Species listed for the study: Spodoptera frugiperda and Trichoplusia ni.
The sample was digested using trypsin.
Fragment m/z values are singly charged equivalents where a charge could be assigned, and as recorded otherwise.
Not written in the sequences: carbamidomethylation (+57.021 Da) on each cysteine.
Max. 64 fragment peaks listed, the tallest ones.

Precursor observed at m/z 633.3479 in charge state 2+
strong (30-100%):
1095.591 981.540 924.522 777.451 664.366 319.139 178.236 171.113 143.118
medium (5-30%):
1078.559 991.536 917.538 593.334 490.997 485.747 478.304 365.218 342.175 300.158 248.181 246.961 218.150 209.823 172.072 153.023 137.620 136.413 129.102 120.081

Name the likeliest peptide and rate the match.
AVNGFLADLFAK (secure, 99%)

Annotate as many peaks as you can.
218.150 → y2+
365.218 → y3+
478.304 → y4+
593.334 → y5+
664.366 → y6+
777.451 → y7+
924.522 → y8+
981.540 → y9+
1095.591 → y10+
171.113 → b2+
342.175 → b4+
129.102 → y1-H2O+
1078.559 → y10-NH3+
143.118 → a2+
172.072 → int(NG)
300.158 → int(LAD)
319.139 → int(NGF)
120.081 → imm(F)

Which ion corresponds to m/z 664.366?
That peak, m/z 664.366, is y6+: the last 6 residues (ADLFAK), charge 1+.

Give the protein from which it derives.
GATOR complex protein Iml1 isoform X1 (LOC118267237, A0A9R0E3W5, Spodoptera frugiperda), residues 193 to 204; number of other genes with the same peptide: 1.

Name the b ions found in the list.
b2 and b4.

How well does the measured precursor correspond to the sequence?
With a calculated m/z of 633.3481, the error comes to -0.3 ppm.